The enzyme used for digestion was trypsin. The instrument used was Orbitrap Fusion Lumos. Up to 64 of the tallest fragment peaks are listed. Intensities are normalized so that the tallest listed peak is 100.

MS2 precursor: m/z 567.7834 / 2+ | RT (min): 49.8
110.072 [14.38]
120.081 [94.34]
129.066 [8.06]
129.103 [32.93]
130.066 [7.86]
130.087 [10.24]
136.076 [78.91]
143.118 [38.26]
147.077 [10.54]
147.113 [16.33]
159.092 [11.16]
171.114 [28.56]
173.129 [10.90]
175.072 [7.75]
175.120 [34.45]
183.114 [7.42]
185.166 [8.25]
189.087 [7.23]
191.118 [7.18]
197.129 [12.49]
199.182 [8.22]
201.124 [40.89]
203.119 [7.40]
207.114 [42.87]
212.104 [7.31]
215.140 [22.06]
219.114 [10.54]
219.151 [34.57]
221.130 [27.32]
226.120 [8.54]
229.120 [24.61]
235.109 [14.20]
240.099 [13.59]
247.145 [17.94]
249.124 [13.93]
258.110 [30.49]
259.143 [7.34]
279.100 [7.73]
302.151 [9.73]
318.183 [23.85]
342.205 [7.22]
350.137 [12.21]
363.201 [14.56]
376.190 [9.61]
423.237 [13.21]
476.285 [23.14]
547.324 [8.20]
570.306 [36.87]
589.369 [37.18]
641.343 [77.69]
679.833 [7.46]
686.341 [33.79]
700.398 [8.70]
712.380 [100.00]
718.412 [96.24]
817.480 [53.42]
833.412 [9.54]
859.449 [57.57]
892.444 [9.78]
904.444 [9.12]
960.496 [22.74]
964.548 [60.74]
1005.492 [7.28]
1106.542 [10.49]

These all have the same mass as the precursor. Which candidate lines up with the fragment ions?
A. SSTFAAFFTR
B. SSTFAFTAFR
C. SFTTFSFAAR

Option: A; peptide: SSTFAAFFTR.

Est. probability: 99%
Identified fragments: 712.380 (y6) | 120.081 (immonium F) | 641.343 (y5) | 859.449 (y7) | 570.306 (y4) | 175.120 (y1) | 258.110 (b3-H2O) | 960.496 (y8) | 423.237 (y3) | 147.077 (a2) | 175.072 (b2) | 259.143 (y2-NH3)